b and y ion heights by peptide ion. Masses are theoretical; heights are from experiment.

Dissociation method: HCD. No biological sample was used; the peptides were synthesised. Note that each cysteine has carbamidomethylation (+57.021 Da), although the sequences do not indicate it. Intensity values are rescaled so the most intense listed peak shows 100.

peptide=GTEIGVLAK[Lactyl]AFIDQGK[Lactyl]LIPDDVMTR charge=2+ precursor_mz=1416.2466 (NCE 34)
175.119  13 "y(1)"; 276.167  4 "y(2)"; 407.207  9 "y(3)"; 458.225  3 "b(5)";
506.276  38 "y(4)"; 557.293  4 "b(6)"; 621.302  27 "y(5)"; 670.377  4 "b(7)";
833.382  100 "y(7)"; 941.530  3 "b(9)"; 946.466  13 "y(8)"; 1059.550  11 "y(9)";
1316.688  10 "y(11)"; 1444.746  12 "y(12)"; 1559.773  15 "y(13)"; 1672.857  6 "y(14)";
1819.926  8 "y(15)"; 1890.963  7 "y(16)"

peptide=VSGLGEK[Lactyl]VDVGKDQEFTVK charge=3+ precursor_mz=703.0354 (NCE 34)
147.113  47 "y(1)"; 187.108  47 "b(2)"; 244.129  27 "b(3)"; 246.181  17 "y(2)";
347.229  24 "y(3)"; 357.213  9 "b(4)"; 494.297  15 "y(4)"; 526.275  4 "y(9)^2+";
557.293  10 "b(11)^2+"; 575.809  17 "y(10)^2+"; 633.322  14 "y(11)^2+"; 682.856  11 "y(12)^2+";
743.393  10 "b(7)"; 751.398  19 "y(6)"; 782.914  33 "y(13)^2+"; 807.404  5 "b(15)^2+";
847.436  23 "y(14)^2+"; 866.425  29 "y(7)"; 875.947  100 "y(15)^2+"; 932.489  6 "y(16)^2+";
957.489  10 "b(9)"; 960.999  36 "y(17)^2+"; 994.520  10 "y(8)"; 1004.515  39 "y(18)^2+";
1051.542  71 "y(9)"; 1150.610  31 "y(10)"; 1265.637  73 "y(11)"; 1364.706  39 "y(12)";
1564.822  9 "y(13)"

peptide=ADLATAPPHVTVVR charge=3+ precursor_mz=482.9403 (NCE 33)
175.119  17 "y(1)"; 187.071  10 "b(2)"; 274.187  1 "y(2)"; 300.155  12 "b(3)";
355.719  29 "y(6)^2+"; 371.193  1 "b(4)"; 373.256  1 "y(3)"; 404.245  28 "y(7)^2+";
452.772  100 "y(8)^2+"; 472.240  1 "b(5)"; 474.303  13 "y(4)"; 487.259  1 "b(10)^2+";
488.290  7 "y(9)^2+"; 538.814  2 "y(10)^2+"; 543.277  1 "b(6)"; 573.372  14 "y(5)";
574.333  4 "y(11)^2+"; 587.317  1 "b(12)^2+"; 710.431  12 "y(6)"; 807.484  40 "y(7)";
904.536  28 "y(8)"; 975.573  3 "y(9)"; 1076.621  2 "y(10)"; 1147.658  1 "y(11)"

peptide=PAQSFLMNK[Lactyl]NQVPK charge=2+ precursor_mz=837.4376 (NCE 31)
147.113  45 "y(1)"; 169.097  42 "b(2)"; 244.166  100 "y(2)"; 297.156  42 "b(3)";
343.234  12 "y(3)"; 384.188  14 "b(4)"; 471.293  2 "y(4)"; 515.771  6 "y(8)^2+";
531.256  22 "b(5)"; 585.336  15 "y(5)"; 753.393  8 "y(12)^2+"; 764.385  1 "b(13)^2+";
889.424  1 "b(8)"; 899.495  16 "y(7)"; 1030.535  20 "y(8)"; 1089.540  1 "b(9)";
1143.619  26 "y(9)"; 1203.583  13 "b(10)"; 1290.688  16 "y(10)"; 1377.719  12 "y(11)"

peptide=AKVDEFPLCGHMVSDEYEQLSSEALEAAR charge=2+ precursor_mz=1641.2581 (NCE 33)
175.119  70 "y(1)"; 200.139  33 "b(2)"; 246.156  33 "y(2)"; 317.193  91 "y(3)";
414.235  35 "b(4)"; 630.357  81 "y(6)"; 690.346  44 "b(6)"; 846.432  34 "y(8)";
933.464  94 "y(9)"; 1046.548  77 "y(10)"; 1060.513  30 "b(9)"; 1174.606  55 "y(11)";
1303.649  60 "y(12)"; 1595.755  87 "y(14)"; 1797.814  100 "y(16)"

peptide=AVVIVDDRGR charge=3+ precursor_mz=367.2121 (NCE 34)
171.113  53 "b(2)"; 175.119  53 "y(1)"; 194.624  52 "y(3)^2+"; 232.140  22 "y(2)";
252.138  100 "y(4)^2+"; 270.181  3 "b(3)"; 309.651  11 "y(5)^2+"; 359.186  41 "y(6)^2+";
388.242  14 "y(3)"; 415.728  71 "y(7)^2+"; 465.262  65 "y(8)^2+"; 503.268  6 "y(4)";
514.796  3 "y(9)^2+"; 618.295  6 "y(5)"; 717.364  11 "y(6)"; 830.448  2 "y(7)"

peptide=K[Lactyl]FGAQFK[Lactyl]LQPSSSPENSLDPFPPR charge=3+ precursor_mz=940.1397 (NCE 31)
175.119  26 "y(1)"; 272.172  14 "y(2)"; 307.176  5 "y(5)^2+"; 348.192  20 "b(2)";
369.224  47 "y(3)"; 405.213  7 "b(3)"; 476.250  20 "b(4)"; 586.291  1 "y(10)^2+";
596.822  5 "b(9)^2+"; 604.309  19 "b(5)"; 613.346  100 "y(5)"; 634.817  10 "y(11)^2+";
688.864  2 "b(11)^2+"; 728.373  26 "y(6)"; 751.377  9 "b(6)"; 813.892  23 "y(15)^2+";
841.457  8 "y(7)"; 877.921  3 "y(16)^2+"; 928.489  17 "y(8)"; 951.493  20 "b(7)";
1034.521  3 "y(18)^2+"; 1042.532  20 "y(9)"; 1064.578  12 "b(8)"; 1171.574  4 "y(10)";
1192.636  13 "b(9)"; 1236.114  1 "y(22)^2+"; 1268.627  53 "y(11)"; 1355.659  1 "y(12)";
1442.691  12 "y(13)"; 1463.753  1 "b(12)"; 1529.723  4 "y(14)"; 1626.776  29 "y(15)"

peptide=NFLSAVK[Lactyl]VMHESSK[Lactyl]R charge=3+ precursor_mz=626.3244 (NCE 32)
175.119  66 "y(1)"; 262.119  29 "b(2)"; 275.153  2 "y(4)^2+"; 375.203  29 "b(3)";
375.235  5 "y(2)"; 408.204  5 "y(6)^2+"; 462.235  7 "b(4)"; 462.267  10 "y(3)";
473.724  14 "y(7)^2+"; 523.258  15 "y(8)^2+"; 533.272  7 "b(5)"; 549.299  19 "y(4)";
623.316  28 "y(9)^2+"; 632.340  6 "b(6)"; 664.837  6 "b(11)^2+"; 672.851  26 "y(10)^2+";
678.342  15 "y(5)"; 708.353  28 "b(12)^2+"; 708.369  28 "y(11)^2+"; 751.869  100 "b(13)^2+";
751.885  100 "y(12)^2+"; 808.427  72 "y(13)^2+"; 815.401  51 "y(6)"; 832.456  6 "b(7)";
881.961  5 "y(14)^2+"; 946.441  83 "y(7)"; 1045.510  5 "y(8)"; 1245.626  19 "y(9)";
1344.694  2 "y(10)"; 1415.731  1 "y(11)"

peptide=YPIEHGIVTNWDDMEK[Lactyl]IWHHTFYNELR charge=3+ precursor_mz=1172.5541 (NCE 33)
175.119  40 "y(1)"; 261.123  18 "b(2)"; 288.203  36 "y(2)"; 374.207  6 "b(3)";
417.246  6 "y(3)"; 503.250  17 "b(4)"; 531.289  7 "y(4)"; 540.267  6 "y(8)^2+";
608.797  19 "y(9)^2+"; 694.352  13 "y(5)"; 701.836  7 "y(10)^2+"; 713.344  6 "b(12)^2+";
758.378  8 "y(11)^2+"; 841.420  28 "y(6)"; 942.468  57 "y(7)"; 988.478  9 "y(14)^2+";
1079.527  100 "y(8)"; 1216.586  69 "y(9)"; 1402.665  61 "y(10)"; 1515.749  10 "y(11)"

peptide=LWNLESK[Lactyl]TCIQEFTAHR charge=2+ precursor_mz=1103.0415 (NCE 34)
175.119  34 "y(1)"; 300.171  15 "b(2)"; 312.178  5 "y(2)"; 383.215  4 "y(3)";
414.214  13 "b(3)"; 760.374  4 "y(6)"; 888.432  9 "y(7)"; 1001.516  4 "y(8)";
1015.986  11 "b(16)^2+"; 1445.709  100 "b(11)"